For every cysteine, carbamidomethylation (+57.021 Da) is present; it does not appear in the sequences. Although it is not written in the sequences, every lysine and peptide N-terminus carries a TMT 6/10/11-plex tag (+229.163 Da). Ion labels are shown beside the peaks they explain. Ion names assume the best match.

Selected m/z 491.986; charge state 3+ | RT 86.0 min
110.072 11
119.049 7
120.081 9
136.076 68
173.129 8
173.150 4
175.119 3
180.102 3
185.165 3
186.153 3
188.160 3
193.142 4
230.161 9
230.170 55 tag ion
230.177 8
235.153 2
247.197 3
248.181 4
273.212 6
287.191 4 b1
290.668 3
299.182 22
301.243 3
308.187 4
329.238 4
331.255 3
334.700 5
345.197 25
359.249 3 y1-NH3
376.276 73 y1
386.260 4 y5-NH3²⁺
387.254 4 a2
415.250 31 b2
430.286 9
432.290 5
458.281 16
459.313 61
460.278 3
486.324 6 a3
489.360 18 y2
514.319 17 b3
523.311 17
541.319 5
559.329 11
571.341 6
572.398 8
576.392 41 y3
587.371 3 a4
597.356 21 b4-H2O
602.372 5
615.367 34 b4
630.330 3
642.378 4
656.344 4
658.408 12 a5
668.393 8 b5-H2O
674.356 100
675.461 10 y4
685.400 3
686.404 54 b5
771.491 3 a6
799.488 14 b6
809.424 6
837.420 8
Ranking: {"GQVTALVSLK": "99%"}
Elemental formula: C61[13C]8H122N14[15N]2O18 | Calculated mass: 1472.9332 Da | Protein's organism: Homo sapiens | Observed mass: 1472.936 Da | Order not shown by the fragments: none

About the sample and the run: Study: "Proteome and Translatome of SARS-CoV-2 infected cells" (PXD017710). The analysed material came from Homo sapiens. The protein sample was treated with trypsin for digestion. These are HCD spectra acquired on Q Exactive HF.